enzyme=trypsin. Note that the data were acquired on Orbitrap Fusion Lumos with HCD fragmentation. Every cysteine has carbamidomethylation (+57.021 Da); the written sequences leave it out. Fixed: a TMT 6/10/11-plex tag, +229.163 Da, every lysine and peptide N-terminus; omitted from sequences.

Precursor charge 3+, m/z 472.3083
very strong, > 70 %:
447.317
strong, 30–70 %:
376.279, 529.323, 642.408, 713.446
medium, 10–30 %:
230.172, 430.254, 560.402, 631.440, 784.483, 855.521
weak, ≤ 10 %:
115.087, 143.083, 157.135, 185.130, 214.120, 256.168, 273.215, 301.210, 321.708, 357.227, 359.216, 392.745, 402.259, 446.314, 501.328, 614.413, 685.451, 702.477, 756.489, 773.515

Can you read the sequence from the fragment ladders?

A neutral mass of 1413.903 Da follows from the precursor at m/z 472.3083 with charge 3+.

y ladder, read from the C-terminal end, beginning with water plus a proton (19.018):
y1 376.279: +357.261 = K(+229.16)
y2 447.317: +71.038 = A
y3 560.402: +113.085 = L/I
y4 631.440: +71.038 = A
y5 702.477: +71.037 = A
y6 773.515: +71.038 = A
Whole peptide (MH+) minus the last y ion: 641.40 = residues not identified by this step

Starting from a proton (1.007), the b series reads from the N-terminus:
b1 301.210: +300.203 = A with the terminal +229.16
b2 430.254: +129.044 = E
b3 529.323: +99.069 = V
b4 642.408: +113.085 = L/I
b5 713.446: +71.038 = A
b6 784.483: +71.037 = A
b7 855.521: +71.038 = A
The whole peptide (MH+ - H2O) lies 541.38 above the last b ion, matching residues not identified by this step

matched_peptide = AEVLAAAIAK; calculated_mass = 1413.896 Da. The masses do not tell L from I, so that choice is not read from the ladders.

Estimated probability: 99%
What each peak is: AA-CO internal at 115.09 | AA internal at 143.08 | LA-CO internal at 157.14 | LA internal at 185.13 | AAA internal at 214.12 | tag ion at 230.17 | LAA internal at 256.17 | a1 at 273.22 | b1 at 301.21 | y1 at 376.28 | a2 at 402.26 | b2 at 430.25 | y2 at 447.32 | a3 at 501.33 | b3 at 529.32 | y3 at 560.40 | y4-NH3 at 614.41 | y4 at 631.44 | b4 at 642.41 | y5-NH3 at 685.45 | y5 at 702.48 | b5 at 713.45 | y6-NH3 at 756.49 | y6 at 773.52 | b6 at 784.48 | b7 at 855.52